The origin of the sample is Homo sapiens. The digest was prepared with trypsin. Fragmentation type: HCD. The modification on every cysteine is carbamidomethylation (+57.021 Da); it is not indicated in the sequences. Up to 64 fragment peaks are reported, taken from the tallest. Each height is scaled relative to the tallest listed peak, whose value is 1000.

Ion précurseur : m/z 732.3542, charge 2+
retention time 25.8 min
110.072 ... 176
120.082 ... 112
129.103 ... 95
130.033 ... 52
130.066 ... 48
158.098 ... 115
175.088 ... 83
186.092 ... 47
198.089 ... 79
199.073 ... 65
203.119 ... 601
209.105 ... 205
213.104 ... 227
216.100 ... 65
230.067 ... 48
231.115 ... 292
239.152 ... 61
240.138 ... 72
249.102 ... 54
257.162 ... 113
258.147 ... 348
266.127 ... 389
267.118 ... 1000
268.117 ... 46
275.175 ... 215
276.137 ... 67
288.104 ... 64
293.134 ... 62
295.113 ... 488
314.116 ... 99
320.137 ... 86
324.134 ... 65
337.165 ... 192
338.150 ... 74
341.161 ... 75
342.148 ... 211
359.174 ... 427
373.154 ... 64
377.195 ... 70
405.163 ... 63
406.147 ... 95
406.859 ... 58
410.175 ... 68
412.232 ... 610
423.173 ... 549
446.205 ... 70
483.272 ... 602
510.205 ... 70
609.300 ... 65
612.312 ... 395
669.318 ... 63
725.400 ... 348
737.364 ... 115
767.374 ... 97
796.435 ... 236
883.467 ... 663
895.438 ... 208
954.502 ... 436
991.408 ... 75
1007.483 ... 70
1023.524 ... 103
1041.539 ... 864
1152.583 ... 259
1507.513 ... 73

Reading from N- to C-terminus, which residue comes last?
Lysine, K.

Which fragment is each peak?
275.18  y2 +QK
412.23  y3 +H
483.27  y4 +A
612.31  y5 +E
725.40  y6 +L
796.44  y7 +A
883.47  y8 +S
954.50  y9 +A
1041.54  y10 +S
295.11  b2 +M[+15.9949]F
423.17  b3 +Q
510.21  b4 +S
129.10  y1-H2O
257.16  y2-H2O
258.15  y2-NH3
1023.52  y10-H2O
1152.58  y11-NH3
231.12  b2-CH4SO
359.17  b3-CH4SO
405.16  b3-H2O
406.15  b3-NH3
446.21  b4-CH4SO
267.12  a2
198.09  int. QS-H2O
209.11  int. AH
216.10  int. QS
266.13  int. HQ
276.14  int. FQ
320.14  int. EAH-H2O
337.17  int. AHQ
338.15  int. EAH
110.07  H immonium
120.08  F immonium

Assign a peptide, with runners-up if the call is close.
M[+15.9949]FQSASALEAHQK (0.99)

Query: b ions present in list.
b2, b3 and b4.